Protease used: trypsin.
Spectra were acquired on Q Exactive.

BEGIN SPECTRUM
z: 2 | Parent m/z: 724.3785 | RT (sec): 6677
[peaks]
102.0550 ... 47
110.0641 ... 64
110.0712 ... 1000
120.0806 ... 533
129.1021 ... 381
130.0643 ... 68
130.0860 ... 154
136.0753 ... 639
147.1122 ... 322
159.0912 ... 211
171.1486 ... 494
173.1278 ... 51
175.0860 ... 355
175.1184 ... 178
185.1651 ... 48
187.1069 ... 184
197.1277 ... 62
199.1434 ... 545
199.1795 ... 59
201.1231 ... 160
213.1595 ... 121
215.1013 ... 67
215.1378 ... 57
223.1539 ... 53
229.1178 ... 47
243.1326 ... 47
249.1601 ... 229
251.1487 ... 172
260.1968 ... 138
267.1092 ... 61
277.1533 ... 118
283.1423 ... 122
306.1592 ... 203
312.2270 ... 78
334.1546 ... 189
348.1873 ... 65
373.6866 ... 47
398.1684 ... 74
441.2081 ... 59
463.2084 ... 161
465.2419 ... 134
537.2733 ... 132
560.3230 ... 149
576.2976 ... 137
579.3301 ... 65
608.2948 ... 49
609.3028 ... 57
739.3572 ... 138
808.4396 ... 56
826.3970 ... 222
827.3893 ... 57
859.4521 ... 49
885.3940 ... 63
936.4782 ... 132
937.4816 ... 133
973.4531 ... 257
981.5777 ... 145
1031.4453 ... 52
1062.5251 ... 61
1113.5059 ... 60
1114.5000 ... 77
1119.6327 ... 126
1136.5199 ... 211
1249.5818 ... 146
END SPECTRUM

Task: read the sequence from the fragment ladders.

Given a precursor m/z of 724.3785 and a charge of 2+, the neutral mass equals 1446.742 Da.

y series, C-terminal residue first, counted from water plus a proton (19.018):
y1 147.1122: +128.0944 = K
y3 348.1873: +201.0751 = tentatively N + S, order unknown
y4 463.2084: +115.0211 = D
y5 576.2976: +113.0892 = L/I
y6 739.3572: +163.0596 = Y
y7 826.3970: +87.0398 = S
y8 973.4531: +147.0561 = F
y9 1136.5199: +163.0668 = Y
Subtract the last y ion from the whole peptide (MH+): 311.23 = an unassigned stretch

With a proton (1.007) as the starting point, the b ladder from the N-terminus reads:
b2 199.1434: +198.1361 = a gap consistent with V + V
b3 312.2270: +113.0836 = L/I

So far the sequence reads <198.1361>LYFSYLD<201.0751>K, with masses in place of the unread parts. Read L as L or I.

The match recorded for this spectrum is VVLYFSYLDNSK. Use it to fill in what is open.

- VV: calculated 198.137, observed 198.1361
- NS: calculated 201.075, observed 201.0751
Total: 1446.739 Da calculated, 1446.742 Da from the precursor.

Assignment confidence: confident, 99%
Peak labels: y1 +K at 147.11 | y3 +NS at 348.19 | y4 +D at 463.21 | y5 +L at 576.30 | y6 +Y at 739.36 | y7 +S at 826.40 | y8 +F at 973.45 | y9 +Y at 1136.52 | b2 +VV at 199.14 | b3 +L at 312.23 | y1-H2O at 129.10 | y1-NH3 at 130.09 | a2 at 171.15 | int YFS at 398.17 | Imm-F at 120.08 | Imm-Y at 136.08